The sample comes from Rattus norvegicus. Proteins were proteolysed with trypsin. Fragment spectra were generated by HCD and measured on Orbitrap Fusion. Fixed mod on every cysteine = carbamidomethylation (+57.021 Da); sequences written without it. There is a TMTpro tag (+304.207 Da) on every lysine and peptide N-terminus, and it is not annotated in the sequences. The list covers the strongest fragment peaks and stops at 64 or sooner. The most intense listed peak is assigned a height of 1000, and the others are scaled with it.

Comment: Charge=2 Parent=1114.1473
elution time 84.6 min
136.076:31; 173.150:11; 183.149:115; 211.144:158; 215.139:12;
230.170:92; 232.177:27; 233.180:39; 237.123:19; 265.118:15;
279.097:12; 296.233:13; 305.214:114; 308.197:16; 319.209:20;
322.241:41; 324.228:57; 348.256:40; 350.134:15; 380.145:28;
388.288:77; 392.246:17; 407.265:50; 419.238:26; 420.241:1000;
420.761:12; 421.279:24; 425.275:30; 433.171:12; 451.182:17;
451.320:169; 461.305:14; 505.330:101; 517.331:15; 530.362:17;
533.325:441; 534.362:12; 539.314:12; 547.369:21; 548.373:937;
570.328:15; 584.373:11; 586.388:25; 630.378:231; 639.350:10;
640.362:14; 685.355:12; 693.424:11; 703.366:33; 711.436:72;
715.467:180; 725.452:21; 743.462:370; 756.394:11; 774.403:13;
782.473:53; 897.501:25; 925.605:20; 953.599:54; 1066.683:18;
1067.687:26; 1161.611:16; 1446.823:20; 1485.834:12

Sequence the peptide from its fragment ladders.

The precursor appears at m/z 1114.1473 with charge 2+; its neutral mass is 2226.280 Da.

y ladder as read from the C-terminus, with water plus a proton (19.018) as the base:
y1 451.320: +432.302 = K(+304.21)
y2 548.373: +97.053 = P
y3 711.436: +163.063 = Y
y4 782.473: +71.037 = A
y5 897.501: +115.028 = D
y7 1161.611: +264.110 = a gap (could be T + Y, in either order)
Between the last y ion and the whole peptide (MH+): 1065.68 = a gap of unknown composition

b series, reading in from the N-terminus, initial value a proton (1.007):
b1 420.241: +419.234 = D with the terminal +304.21
b2 533.325: +113.084 = L/I
b3 630.378: +97.053 = P
b4 743.462: +113.084 = L/I
b6 953.599: +210.137 = a gap (could be L/I + P, in either order)
b7 1066.683: +113.084 = L/I

Putting the steps together: DLPL[210.137]L[264.110]DAYPK. This is not a full sequence. L is written for L/I.

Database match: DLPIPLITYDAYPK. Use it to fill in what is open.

- PL: calculated 210.137, observed 210.137
- TY: calculated 264.111, observed 264.110
Whole peptide: calculated 2226.280 Da, measured 2226.280.

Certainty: firm, 99%
Annotated peaks: 451.320 = y1, 548.373 = y2, 711.436 = y3, 782.473 = y4, 897.501 = y5, 1161.611 = y7, 420.241 = b1, 533.325 = b2, 630.378 = b3, 743.462 = b4, 953.599 = b6, 1066.683 = b7, 530.362 = y2-H2O, 693.424 = y3-H2O, 725.452 = b4-H2O, 392.246 = a1, 505.330 = a2, 715.467 = a4, 925.605 = a6, 183.149 = LP-CO internal, 211.144 = LP internal, 215.139 = IT internal, 237.123 = TY-CO internal, 265.118 = TY internal, 279.097 = YD internal, 308.197 = PIP internal, 324.228 = LPI internal, 350.134 = YDA internal, 380.145 = TYD internal, 421.279 = LPIP internal, 425.275 = PLIT internal, 451.182 = TYDA internal, 534.362 = PIPLI internal, 703.366 = PLITYD internal, 136.076 = Y immonium, 305.214 = cleaved tag